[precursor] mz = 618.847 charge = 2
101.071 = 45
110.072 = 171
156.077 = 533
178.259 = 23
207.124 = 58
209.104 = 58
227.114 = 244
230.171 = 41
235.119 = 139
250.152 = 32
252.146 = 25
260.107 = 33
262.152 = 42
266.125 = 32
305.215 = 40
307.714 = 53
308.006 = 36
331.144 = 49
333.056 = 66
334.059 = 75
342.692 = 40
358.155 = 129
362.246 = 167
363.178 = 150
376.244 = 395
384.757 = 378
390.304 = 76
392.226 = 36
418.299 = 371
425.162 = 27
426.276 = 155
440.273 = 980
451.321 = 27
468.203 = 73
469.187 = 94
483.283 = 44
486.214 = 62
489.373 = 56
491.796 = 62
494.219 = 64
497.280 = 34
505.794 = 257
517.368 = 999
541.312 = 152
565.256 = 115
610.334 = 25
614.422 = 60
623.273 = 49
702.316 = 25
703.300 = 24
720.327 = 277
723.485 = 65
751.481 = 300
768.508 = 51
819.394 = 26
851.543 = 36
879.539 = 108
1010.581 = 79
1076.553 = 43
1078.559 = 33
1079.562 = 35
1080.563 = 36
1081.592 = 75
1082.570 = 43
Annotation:
b2: 517.368
b5(2+): 440.273
y1: 156.077
b4(2+): 376.244
b1: 418.299
b4: 751.481
y6: 720.327
b6(2+): 505.794
y2: 227.114
imm(H): 110.072
b7(2+): 541.312
internal PHQ: 363.178
internal PH: 235.119
y3: 358.155
internal PHQMA: 565.256
b5: 879.539
y4-NH3: 469.187
b6: 1010.581
a1: 390.304
y4-H2O: 468.203
a4: 723.485
internal PHQM: 494.219
y4: 486.214
b3: 614.422
internal PH-CO: 207.124
y2-H2O: 209.104
a2: 489.373
y5: 623.273
internal QMA: 331.144
imm(Q): 101.071
cleaved tag: 305.215
a5: 851.543
b6-NH3(2+): 497.280
internal QM: 260.107
internal HQ: 266.125
y7: 819.394
precursor-NH3(2+): 610.334
y6-NH3: 703.300
First choice: [TMTpro]-LVPHQMAH - very high
Modified residues: a TMTpro tag on the N-terminus; Chemical formula: C49[13C]7H90N14[15N]2O13S; Neutral mass: 1235.679 Da; Stretches of unproven order: none

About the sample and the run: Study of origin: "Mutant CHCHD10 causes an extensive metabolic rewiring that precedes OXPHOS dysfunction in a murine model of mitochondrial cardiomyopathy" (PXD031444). Derived from Mus musculus. Sample details: material: heart. Cleavage enzyme: trypsin. Spectra were acquired by HCD fragmentation; the instrument was Orbitrap Fusion Lumos.